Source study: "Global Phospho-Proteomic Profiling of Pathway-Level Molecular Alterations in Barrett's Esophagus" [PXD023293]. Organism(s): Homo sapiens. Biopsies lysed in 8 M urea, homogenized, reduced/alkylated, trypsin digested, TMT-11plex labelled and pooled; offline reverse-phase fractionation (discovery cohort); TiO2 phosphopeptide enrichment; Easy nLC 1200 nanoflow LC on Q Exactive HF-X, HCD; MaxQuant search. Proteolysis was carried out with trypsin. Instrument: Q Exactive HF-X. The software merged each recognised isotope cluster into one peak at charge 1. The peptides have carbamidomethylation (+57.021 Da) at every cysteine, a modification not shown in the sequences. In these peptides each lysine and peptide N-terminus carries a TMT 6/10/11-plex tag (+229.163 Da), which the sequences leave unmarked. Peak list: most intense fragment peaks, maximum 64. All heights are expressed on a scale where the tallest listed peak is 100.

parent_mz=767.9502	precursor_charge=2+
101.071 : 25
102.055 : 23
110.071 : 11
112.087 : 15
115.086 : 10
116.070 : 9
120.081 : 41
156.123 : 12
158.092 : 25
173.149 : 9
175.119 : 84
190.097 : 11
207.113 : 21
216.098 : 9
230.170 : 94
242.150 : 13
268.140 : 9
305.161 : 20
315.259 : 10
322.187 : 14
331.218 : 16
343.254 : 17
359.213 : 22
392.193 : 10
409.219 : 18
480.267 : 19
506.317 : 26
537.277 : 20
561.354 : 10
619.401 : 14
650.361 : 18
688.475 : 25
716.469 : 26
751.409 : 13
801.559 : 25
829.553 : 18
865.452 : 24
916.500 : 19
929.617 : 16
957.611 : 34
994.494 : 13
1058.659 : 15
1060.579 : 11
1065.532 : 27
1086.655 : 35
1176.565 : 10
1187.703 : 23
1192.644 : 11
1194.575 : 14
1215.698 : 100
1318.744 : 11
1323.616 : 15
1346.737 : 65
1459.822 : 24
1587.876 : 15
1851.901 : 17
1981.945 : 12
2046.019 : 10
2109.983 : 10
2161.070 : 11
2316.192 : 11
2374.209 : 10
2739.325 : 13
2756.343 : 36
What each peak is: y1 +R (175.119), y4 +PHA (480.267), y5(2+) +E (305.161), y8 +PLP (916.500), y10 +YI (1192.644), b1 +I (343.254), b2 +Y (506.317), b3 +I (619.401), y1-NH3 (158.092), a1 (315.259), imm E (102.055), imm H (110.071), imm R-NH3 (112.087), intact tag (230.170)
Leading candidate: IYIPLPEPHAR - 99%
Precursor error: -0.8 ppm | From protein: Vacuolar protein sorting-associated protein 4B (VPS4B, O75351) | Position in protein: 296-306 | Protein's organism: Homo sapiens | Precursor neutral mass: 1533.886 Da